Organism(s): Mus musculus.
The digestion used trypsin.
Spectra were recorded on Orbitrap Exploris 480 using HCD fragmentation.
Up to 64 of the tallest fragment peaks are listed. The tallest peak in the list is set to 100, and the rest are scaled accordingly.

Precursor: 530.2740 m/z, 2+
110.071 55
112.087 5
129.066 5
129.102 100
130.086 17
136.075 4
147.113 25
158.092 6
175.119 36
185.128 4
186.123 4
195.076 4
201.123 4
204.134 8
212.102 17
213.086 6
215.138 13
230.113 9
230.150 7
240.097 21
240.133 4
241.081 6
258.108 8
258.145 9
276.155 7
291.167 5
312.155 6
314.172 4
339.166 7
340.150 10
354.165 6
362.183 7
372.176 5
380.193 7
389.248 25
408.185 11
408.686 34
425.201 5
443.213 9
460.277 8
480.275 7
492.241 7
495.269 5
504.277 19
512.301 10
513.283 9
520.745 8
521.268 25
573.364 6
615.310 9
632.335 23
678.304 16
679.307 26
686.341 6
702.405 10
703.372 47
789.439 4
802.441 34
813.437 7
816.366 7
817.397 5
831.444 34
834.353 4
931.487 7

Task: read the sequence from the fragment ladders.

For the precursor at m/z 530.2740 in charge state 2+, the neutral mass is 1058.533 Da.

y ladder from the C-terminus, baseline water + proton = 19.018:
y1 175.119: +156.101 = R
y3 389.248: +214.129 = tentatively L/I + T, order unknown
y4 504.277: +115.029 = D
y5 632.335: +128.058 = Q
y6 703.372: +71.037 = A
y7 802.441: +99.069 = V
y8 931.487: +129.046 = E
Spacing between the final y ion and MH+: 128.05 = Q

Partial sequence: QEVAQD[214.129]R.

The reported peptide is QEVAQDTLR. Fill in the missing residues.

214.129 Da is TL, whose residues add up to 214.132.
Whole peptide: calculated 1058.536 Da, measured 1058.533.

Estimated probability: 99%
Peak identities:
175.119 y1+ +R
389.248 y3+ +TL
504.277 y4+ +D
632.335 y5+ +Q
703.372 y6+ +A
802.441 y7+ +V
931.487 y8+ +E
258.108 b2+ +QE
158.092 y1-NH3+
615.310 y5-NH3+
686.341 y6-NH3+
240.097 b2-H2O+
241.081 b2-NH3+
339.166 b3-H2O+
340.150 b3-NH3+
230.113 a2+
521.268 precursor-H2O++
112.087 immonium R-NH3